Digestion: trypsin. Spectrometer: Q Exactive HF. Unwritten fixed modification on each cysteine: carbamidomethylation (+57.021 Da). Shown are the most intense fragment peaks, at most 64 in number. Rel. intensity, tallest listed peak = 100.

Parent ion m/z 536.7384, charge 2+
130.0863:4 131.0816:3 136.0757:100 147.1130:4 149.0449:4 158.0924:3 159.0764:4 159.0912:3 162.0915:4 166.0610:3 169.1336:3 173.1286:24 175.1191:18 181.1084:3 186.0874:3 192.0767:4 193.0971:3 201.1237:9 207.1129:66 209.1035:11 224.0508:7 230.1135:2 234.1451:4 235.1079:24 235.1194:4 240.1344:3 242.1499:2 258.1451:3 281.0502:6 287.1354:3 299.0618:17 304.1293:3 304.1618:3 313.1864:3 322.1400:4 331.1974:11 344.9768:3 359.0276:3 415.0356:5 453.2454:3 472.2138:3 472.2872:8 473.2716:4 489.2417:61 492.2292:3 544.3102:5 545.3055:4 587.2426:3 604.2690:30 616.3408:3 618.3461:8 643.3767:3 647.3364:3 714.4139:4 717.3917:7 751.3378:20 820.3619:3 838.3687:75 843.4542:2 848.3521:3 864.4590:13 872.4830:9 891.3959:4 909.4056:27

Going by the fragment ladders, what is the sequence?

The precursor appears at m/z 536.7384 with charge 2+; its neutral mass is 1071.462 Da.

y ladder (C-terminus first), start = water + proton (19.018):
y1 175.1191: +156.1013 = R
y2 304.1618: +129.0427 = E
y4 489.2417: +185.0799 = possibly A + N, or G + Q
y5 604.2690: +115.0273 = D
y6 751.3378: +147.0688 = F
y7 838.3687: +87.0309 = S
y8 909.4056: +71.0369 = A
End of the y ladder to MH+: 163.06 = Y

For the b series, read from the N-terminus and start from a proton (1.007):
b2 235.1079: +234.1006 = possibly A + Y, or F + S, or H + P
b3 322.1400: +87.0321 = S

These steps get as far as YASFD[185.0799]ER, leaving the gaps open.

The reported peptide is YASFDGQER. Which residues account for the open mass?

The gap of 185.0799 is GQ, calculated 185.080.
Total: 1071.462 Da calculated, 1071.462 Da from the precursor.

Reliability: 99%
Assigned peaks: int. AS-CO at 131.0816, immonium Y at 136.0757, y1-NH3 at 158.0924, int. AS at 159.0764, y1 at 175.1191, int. GQ at 186.0874, a2 at 207.1129, b2 at 235.1079, y2-NH3 at 287.1354, b3-H2O at 304.1293, y2 at 304.1618, b3 at 322.1400, y4-NH3 at 472.2138, y4 at 489.2417, y5-NH3 at 587.2426, y5 at 604.2690, y6 at 751.3378, y7-H2O at 820.3619, y7 at 838.3687, y8-H2O at 891.3959, y8 at 909.4056
Looks chimeric with: TVSAAVAAAPSK, charge 2, m/z 536.80; its peaks: y1 at 147.1130, b2 at 201.1237, y2 at 234.1451, y3 at 331.1974, y5 at 473.2716, y6 at 544.3102, y7 at 643.3767, y8 at 714.4139, y10 at 872.4830